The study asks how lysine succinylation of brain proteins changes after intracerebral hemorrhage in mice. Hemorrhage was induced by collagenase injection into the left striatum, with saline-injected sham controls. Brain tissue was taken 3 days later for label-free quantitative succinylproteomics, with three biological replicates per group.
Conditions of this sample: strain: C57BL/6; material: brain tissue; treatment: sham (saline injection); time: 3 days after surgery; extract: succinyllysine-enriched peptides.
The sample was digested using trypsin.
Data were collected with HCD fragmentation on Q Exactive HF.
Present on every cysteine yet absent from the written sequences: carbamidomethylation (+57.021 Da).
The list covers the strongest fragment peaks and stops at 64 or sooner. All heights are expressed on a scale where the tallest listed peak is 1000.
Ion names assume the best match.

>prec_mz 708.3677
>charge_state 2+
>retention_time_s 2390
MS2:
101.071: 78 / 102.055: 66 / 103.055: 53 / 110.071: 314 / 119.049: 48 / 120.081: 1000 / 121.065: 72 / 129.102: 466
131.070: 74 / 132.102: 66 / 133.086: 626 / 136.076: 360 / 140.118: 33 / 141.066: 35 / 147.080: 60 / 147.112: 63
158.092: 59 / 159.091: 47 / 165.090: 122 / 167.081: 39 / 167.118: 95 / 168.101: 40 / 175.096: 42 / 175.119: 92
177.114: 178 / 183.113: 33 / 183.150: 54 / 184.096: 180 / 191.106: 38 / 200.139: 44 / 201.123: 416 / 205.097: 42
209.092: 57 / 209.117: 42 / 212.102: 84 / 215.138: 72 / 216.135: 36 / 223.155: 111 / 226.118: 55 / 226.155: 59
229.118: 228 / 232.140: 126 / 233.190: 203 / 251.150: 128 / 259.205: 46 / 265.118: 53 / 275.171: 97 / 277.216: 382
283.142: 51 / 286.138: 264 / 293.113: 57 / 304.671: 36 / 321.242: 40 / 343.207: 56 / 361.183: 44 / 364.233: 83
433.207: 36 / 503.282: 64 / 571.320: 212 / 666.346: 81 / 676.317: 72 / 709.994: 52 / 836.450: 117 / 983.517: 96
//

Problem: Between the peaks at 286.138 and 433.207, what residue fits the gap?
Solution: The spacing of 147.069 matches phenylalanine (F), whose residue mass is 147.068.

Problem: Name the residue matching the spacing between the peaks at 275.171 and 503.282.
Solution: The peaks are 228.111 apart, matching lysine (K) with succinylation with residue mass 228.111.

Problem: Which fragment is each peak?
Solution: y1 147.112, y3 275.171, y4 503.282, y5 666.346, y7 836.450, y8 983.517, b2 229.118, b3 286.138, b4 433.207, y1-H2O 129.102, y2-H2O 200.139, a2 201.123, immonium F 120.081, immonium Y 136.076

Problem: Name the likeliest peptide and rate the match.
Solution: DLGFFGIYK(+100.02)GAK
Probability correct: 90%

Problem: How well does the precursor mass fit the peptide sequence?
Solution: Calculated m/z 708.3639 implies an error of +5.4 ppm.

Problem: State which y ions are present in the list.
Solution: y1, y3, y4, y5, y7 and y8.